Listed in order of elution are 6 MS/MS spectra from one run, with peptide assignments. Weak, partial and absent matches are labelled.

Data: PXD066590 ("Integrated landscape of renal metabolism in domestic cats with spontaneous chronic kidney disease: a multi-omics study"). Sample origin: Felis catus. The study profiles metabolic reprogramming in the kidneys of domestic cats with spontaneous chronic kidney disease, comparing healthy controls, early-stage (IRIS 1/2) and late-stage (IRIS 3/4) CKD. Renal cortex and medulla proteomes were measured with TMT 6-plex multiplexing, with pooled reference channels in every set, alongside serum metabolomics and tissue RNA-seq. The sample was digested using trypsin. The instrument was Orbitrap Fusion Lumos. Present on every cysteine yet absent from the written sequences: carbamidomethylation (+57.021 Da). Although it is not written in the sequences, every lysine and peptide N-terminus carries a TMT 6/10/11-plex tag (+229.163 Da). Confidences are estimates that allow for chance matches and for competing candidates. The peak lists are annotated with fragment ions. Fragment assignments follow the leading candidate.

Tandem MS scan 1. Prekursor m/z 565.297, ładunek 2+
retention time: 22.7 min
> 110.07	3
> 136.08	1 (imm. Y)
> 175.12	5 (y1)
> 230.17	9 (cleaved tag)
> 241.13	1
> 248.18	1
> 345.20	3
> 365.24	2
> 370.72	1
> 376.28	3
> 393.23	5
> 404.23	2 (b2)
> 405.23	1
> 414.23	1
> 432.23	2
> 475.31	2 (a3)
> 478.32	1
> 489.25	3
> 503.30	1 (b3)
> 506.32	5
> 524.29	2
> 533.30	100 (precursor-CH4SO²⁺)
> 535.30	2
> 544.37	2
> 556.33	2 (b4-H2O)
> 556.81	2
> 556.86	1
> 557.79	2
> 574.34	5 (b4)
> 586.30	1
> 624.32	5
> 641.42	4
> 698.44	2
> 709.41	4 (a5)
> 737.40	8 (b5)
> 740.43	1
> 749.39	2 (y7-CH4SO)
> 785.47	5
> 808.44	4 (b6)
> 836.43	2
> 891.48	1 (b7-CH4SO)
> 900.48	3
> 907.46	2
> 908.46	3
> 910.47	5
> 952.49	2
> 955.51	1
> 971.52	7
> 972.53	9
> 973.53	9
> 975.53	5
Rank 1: SSVAYAM[+15.9949]R 90%
PTMs: oxidation on M7
Formula: C45[13C]4H81N12[15N]O15S
Theoretical neutral mass: 1128.5800 Da
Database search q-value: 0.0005

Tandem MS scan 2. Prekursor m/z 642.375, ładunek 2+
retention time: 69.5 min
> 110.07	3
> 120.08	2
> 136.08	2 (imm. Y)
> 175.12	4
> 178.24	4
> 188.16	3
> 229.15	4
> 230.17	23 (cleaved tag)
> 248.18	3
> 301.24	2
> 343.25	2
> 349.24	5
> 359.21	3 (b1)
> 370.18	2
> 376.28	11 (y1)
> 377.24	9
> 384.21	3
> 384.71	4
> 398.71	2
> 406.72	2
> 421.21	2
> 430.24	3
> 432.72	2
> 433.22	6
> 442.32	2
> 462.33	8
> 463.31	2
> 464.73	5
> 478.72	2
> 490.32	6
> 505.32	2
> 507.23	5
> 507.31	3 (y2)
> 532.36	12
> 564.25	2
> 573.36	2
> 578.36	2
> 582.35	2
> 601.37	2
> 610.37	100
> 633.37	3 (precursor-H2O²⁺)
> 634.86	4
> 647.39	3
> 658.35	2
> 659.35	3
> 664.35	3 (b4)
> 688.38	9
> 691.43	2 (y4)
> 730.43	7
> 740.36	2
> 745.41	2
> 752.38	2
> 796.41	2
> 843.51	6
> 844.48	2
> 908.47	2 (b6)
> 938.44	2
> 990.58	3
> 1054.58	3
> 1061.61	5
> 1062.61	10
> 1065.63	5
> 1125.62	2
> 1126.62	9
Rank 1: EYAAIMK 80% or FIM[+15.9949]DGVK 5%

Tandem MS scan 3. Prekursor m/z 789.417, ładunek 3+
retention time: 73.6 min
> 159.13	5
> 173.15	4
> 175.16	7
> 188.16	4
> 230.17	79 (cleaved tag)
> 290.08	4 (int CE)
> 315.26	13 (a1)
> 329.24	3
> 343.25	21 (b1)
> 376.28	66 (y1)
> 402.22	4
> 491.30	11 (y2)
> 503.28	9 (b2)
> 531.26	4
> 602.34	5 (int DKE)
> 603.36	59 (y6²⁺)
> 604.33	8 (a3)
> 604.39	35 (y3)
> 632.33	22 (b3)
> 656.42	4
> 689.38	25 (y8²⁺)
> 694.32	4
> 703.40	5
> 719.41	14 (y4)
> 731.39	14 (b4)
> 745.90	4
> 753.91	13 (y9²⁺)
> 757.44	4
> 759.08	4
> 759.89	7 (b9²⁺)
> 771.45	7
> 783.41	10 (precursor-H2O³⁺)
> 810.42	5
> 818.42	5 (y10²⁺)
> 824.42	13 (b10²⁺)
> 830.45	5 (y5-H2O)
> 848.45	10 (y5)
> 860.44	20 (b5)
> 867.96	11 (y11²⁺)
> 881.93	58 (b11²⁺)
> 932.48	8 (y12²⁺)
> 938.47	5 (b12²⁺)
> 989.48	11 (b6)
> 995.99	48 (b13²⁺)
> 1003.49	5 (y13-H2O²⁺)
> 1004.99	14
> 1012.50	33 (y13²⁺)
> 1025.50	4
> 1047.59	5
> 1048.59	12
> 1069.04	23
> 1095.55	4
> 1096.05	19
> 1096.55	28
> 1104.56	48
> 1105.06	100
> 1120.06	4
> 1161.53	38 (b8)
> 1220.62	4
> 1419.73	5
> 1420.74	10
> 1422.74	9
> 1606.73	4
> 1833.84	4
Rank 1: LCEVEEGDKEDIDK 99%
PTMs: only the fixed ones
Formula: C92[13C]12H171N20[15N]3O36S
Theoretical neutral mass: 2365.2291 Da
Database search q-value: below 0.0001
Protein: Aldehyde dehydrogenase domain-containing protein (ALDH1A1, A0ABI7Y9T4)
Taxon: Felis catus

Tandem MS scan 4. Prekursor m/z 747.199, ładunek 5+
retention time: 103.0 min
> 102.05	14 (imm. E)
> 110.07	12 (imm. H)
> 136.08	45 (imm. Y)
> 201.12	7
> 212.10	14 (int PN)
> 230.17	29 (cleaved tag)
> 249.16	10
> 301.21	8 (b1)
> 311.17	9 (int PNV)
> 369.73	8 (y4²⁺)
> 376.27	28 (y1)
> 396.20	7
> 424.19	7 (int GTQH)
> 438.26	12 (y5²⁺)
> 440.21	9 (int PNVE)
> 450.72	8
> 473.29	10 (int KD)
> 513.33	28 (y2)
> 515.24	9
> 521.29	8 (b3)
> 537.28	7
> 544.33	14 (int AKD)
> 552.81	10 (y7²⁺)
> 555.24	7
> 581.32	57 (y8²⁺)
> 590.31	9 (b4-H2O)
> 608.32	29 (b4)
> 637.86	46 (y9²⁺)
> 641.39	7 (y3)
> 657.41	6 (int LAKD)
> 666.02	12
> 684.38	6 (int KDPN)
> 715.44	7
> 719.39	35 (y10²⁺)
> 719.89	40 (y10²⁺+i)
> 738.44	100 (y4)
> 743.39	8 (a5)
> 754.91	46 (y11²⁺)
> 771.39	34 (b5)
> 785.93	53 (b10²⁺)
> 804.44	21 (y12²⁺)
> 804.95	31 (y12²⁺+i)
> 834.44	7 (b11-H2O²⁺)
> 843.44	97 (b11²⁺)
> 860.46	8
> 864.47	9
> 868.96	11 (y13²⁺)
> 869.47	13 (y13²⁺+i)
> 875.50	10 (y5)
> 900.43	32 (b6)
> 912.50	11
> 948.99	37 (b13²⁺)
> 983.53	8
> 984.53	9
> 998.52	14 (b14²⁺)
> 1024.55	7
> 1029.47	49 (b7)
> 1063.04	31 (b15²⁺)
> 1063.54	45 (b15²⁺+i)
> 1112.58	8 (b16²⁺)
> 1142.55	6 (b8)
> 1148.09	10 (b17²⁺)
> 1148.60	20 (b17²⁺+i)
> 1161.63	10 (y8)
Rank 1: AYGSYEELAKDPNVEVAYIGTQHPQHK 99%
PTMs: only the fixed ones
Formula: C160[13C]12H262N39[15N]3O50
Theoretical neutral mass: 3730.9564 Da
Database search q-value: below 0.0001
Protein: Trans-1,2-dihydrobenzene-1,2-diol dehydrogenase (BAX, A0ABI7Y9R1)
Taxon: Felis catus

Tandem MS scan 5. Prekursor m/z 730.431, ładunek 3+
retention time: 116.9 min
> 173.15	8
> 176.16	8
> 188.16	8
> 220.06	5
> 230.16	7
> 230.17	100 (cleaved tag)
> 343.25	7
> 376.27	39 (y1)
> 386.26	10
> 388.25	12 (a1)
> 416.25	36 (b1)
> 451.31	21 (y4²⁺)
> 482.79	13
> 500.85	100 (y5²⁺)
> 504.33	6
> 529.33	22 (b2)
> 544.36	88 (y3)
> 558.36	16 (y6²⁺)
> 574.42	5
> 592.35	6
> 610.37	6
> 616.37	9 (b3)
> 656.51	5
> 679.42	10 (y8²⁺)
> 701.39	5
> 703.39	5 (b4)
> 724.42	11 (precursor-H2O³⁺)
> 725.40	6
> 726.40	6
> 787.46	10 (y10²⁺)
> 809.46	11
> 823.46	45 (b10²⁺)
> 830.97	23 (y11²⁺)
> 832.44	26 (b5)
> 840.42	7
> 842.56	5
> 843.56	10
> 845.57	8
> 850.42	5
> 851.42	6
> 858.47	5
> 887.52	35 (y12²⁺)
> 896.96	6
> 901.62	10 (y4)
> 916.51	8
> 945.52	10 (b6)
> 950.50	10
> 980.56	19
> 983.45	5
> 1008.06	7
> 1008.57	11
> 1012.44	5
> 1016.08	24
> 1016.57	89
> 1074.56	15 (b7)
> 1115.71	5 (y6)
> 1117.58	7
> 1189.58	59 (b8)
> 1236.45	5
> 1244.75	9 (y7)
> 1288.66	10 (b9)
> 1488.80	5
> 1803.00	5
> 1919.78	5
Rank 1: WLSSEIEDVKPAK 99%
PTMs: only the fixed ones
Formula: C92[13C]12H168N19[15N]3O28
Theoretical neutral mass: 2188.2712 Da
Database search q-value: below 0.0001
Protein: NADH dehydrogenase [ubiquinone] 1 alpha subcomplex subunit 9, mitochondrial (NDUFA9, A0ABI7ZGA4)
Taxon: Felis catus

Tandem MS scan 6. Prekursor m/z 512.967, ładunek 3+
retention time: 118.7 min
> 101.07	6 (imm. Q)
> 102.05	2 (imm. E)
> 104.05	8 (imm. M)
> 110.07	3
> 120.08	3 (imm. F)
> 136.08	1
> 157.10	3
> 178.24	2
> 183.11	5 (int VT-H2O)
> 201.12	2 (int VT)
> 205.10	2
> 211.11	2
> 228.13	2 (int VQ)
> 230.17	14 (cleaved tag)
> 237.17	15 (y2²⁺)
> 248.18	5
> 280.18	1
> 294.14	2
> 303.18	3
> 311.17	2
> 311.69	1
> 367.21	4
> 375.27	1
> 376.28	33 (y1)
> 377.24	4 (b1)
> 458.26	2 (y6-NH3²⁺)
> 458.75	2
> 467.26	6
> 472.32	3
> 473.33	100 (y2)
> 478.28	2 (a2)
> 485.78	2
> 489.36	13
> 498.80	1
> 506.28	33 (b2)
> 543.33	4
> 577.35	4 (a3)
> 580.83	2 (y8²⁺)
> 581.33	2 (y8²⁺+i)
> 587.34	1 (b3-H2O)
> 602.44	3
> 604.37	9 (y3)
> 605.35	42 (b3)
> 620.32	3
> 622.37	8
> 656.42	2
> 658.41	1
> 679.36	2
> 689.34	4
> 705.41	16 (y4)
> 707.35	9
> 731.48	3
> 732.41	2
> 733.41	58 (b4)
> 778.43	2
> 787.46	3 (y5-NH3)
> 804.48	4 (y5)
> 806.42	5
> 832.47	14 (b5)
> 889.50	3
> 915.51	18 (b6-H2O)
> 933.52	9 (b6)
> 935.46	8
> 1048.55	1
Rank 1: FEVQVTMPK 99%
PTMs: only the fixed ones
Formula: C65[13C]8H119N13[15N]2O18S
Theoretical neutral mass: 1535.8787 Da
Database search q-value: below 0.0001
Protein: Alpha-2-macroglobulin (A2M, A0ABI7YCN6)
Taxon: Felis catus